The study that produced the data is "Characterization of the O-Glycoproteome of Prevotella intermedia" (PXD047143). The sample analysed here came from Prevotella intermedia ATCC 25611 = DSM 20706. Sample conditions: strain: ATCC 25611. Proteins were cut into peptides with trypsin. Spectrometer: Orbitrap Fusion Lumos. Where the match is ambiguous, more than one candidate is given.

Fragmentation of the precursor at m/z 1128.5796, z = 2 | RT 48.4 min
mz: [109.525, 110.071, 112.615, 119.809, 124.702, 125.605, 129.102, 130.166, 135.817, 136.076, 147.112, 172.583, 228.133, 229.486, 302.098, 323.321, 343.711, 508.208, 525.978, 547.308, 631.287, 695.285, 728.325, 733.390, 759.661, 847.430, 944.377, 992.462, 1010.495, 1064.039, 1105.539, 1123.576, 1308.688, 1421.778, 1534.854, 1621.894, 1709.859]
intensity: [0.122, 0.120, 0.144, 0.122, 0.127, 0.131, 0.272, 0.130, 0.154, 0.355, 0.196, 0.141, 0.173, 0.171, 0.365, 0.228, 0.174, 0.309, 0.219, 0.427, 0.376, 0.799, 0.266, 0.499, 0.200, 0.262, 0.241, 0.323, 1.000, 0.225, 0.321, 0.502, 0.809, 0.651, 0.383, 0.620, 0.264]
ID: YADGEVSLIK(+57.02)IYNWGTLEK
Est. probability: 90%
Elemental formula: C104H158N24O32
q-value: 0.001
Matched peaks:
1010.495 → y8
1308.688 → y10
1421.778 → y11
1621.894 → y13
1123.576 → y9
733.390 → y6
547.308 → y5
1534.854 → y12
302.098 → internal-DGE
136.076 → imm(Y)
129.102 → y1-H2O
1709.859 → b14
847.430 → y7
147.112 → y1